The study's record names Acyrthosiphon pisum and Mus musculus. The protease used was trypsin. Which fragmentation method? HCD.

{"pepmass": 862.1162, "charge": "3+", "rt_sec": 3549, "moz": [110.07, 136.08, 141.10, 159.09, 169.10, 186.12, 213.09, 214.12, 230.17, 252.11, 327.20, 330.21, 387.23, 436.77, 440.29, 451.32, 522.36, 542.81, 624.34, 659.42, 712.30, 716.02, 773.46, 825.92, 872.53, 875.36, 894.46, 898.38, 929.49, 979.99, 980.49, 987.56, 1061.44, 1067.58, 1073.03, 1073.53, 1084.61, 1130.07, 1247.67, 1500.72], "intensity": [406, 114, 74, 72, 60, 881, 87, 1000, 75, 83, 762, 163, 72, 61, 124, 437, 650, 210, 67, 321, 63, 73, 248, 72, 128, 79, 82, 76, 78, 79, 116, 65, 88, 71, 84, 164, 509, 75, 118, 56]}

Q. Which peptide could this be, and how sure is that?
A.
- NVIIWGNHSSTQYPDVNHAK[TMTpro] [99%]

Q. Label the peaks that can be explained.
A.
mz,ion
110.07,H immonium
136.08,Y immonium
159.09,W immonium
186.12,a2+
213.09,internal-PD
214.12,b2+
252.11,internal-NH
327.20,b3+
330.21,y3++
387.23,y4++
436.77,y5++
440.29,b4+
451.32,y1+
522.36,y2+
542.81,y7++
624.34,y8++
659.42,y3+
773.46,y4+
825.92,y12++
872.53,y5+
894.46,y13++
979.99,y15++
980.49,y15++ iso1
987.56,y6+
1067.58,y7-NH3+
1073.03,y16++
1073.53,y16++ iso1
1084.61,y7+
1247.67,y8+
1500.72,b13+

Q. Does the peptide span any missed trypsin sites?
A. Missed sites: 0.